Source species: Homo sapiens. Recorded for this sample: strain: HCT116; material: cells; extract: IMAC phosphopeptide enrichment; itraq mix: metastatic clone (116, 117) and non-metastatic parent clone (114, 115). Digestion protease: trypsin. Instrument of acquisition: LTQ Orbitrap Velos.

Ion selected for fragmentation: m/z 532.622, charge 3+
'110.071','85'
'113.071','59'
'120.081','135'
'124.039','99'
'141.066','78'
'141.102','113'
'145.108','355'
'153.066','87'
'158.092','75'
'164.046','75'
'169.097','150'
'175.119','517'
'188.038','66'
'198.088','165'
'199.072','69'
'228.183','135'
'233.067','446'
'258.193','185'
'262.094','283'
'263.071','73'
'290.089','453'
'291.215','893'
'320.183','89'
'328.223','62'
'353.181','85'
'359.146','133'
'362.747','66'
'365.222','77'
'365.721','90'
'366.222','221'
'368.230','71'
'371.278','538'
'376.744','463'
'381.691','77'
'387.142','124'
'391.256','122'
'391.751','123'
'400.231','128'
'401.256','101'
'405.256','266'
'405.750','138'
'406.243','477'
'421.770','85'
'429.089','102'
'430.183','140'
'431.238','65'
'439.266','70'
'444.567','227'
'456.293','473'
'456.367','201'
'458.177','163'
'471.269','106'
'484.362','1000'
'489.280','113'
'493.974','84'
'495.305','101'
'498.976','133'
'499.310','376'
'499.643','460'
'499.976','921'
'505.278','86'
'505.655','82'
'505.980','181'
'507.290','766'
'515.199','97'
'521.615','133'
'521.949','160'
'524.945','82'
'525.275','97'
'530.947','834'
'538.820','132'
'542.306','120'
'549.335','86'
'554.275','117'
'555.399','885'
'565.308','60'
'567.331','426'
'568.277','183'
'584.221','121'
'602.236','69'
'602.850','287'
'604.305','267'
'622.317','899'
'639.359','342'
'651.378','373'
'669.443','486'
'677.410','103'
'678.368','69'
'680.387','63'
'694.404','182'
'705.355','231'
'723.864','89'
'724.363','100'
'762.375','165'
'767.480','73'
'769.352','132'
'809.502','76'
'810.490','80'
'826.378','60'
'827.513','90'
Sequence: [+144.1021]-ILIANTGM[+15.9949]DTDK[+144.1021]
Confidence: 99%
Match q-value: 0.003; Protein: T-complex protein 1 subunit beta (CCT2, P78371); Protein positions: 237-248; Order taken from the database: none
Assignments: 145.108 -> whole tag, 258.193 -> b1+, 291.215 -> y1+, 371.278 -> b2+, 406.243 -> y2+, 456.367 -> a3+, 484.362 -> b3+, 489.280 -> y3-H2O+, 507.290 -> y3+, 555.399 -> b4+, 604.305 -> y4-H2O+, 622.317 -> y4+, 669.443 -> b5+, 705.355 -> y5-CH4SO+, 762.375 -> y6-CH4SO+, 769.352 -> y5+, 809.502 -> b7-H2O+, 810.490 -> b7-NH3+, 826.378 -> y6+, 827.513 -> b7+